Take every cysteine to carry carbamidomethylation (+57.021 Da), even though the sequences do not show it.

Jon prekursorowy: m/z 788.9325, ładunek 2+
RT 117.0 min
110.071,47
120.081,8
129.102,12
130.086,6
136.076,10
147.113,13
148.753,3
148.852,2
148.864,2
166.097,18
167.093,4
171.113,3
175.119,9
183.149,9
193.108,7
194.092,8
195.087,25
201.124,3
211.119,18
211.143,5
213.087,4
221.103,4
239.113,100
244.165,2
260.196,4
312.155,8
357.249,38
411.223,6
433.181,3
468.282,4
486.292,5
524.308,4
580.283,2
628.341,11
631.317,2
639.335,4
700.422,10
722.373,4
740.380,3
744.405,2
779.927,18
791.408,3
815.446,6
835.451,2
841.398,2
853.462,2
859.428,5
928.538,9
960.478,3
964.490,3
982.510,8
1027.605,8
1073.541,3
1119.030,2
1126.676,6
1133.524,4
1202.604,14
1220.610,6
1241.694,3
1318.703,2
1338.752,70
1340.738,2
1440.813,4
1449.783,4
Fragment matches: 110.071 [immonium H], 129.102 [y1-H2O], 130.086 [y1-NH3], 147.113 [y1], 183.149 [internal PL-CO], 211.119 [a2], 211.143 [internal PL], 213.087 [internal PD], 221.103 [b2-H2O], 239.113 [b2], 260.196 [y2], 312.155 [internal PDV], 357.249 [y3], 411.223 [internal PDVV], 433.181 [b4-H2O], 468.282 [y4-H2O], 486.292 [y4], 524.308 [internal PDVVL], 631.317 [b6-H2O], 639.335 [internal PDVVLD], 700.422 [y6], 744.405 [b7-H2O], 779.927 [precursor-H2O++], 815.446 [y7], 859.428 [b8-H2O], 928.538 [y8], 960.478 [b9-H2O], 1027.605 [y9], 1126.676 [y10], 1202.604 [b11-H2O], 1220.610 [b11], 1241.694 [y11], 1338.752 [y12]
Peptide matches:
  HTPDVVLDTLEPLK (99%)
Monoisotopic mass: 1575.8508 Da | Precursor mass error: -0.2 ppm | Backbone bonds with an ion: 11 of 13 | Source protein: SLIT-ROBO Rho GTPase-activating protein 2 (Srgap2, Q91Z67) | Precursor neutral mass: 1575.850 Da

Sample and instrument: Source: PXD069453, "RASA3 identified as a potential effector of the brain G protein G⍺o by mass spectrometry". The sample was sourced from Mus musculus. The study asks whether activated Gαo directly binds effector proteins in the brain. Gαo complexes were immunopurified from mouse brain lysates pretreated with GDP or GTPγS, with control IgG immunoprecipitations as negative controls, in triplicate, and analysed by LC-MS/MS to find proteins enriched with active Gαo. Recorded for this sample: material: whole brain lysate immunoprecipitate; treatment: anti-Gαo IP, GDP; dose: 100 µM nucleotide; extract: gel plug in-gel tryptic digest. Proteins were cut into peptides with trypsin. Spectra from Q Exactive Plus, fragmentation method HCD.